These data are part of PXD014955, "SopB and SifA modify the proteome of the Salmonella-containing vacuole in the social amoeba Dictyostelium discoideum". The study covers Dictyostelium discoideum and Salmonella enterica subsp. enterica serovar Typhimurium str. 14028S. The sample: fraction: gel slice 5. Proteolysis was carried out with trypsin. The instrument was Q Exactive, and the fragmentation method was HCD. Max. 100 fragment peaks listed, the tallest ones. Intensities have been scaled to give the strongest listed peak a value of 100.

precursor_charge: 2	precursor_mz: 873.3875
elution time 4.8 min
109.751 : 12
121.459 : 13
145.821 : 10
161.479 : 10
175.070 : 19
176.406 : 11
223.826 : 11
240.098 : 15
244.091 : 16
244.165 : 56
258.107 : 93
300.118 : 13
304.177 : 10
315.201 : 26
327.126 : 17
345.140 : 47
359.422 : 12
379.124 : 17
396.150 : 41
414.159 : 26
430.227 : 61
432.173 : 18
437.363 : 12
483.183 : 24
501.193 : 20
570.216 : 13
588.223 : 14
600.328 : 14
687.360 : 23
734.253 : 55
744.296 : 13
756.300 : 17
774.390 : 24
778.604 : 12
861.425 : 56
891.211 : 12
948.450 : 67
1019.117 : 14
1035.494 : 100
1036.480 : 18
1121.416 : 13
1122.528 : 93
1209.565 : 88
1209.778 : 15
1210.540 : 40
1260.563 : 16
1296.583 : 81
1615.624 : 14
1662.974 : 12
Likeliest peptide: SSTSSSSSSSSSSAVDAPK (99%)
Formula: C66H112N20O35; Precursor mass error: +0.3 ppm; Explained intensity: 60%; Cleavages seen: 13 of 18; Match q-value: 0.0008; Species: Dictyostelium discoideum; Order not fixed by the main ion series: T3-S5, A14-V15, P18-K19
Annotation: y2 at 244.165, y3 at 315.201, y4 at 430.227, y6 at 600.328, y7 at 687.360, y8 at 774.390, y9 at 861.425, y10 at 948.450, y11 at 1035.494, y12 at 1122.528, y13 at 1209.565, y14 at 1296.583, b2 at 175.070, b3-18 at 258.107, b4-18 at 345.140, b5-18 at 432.173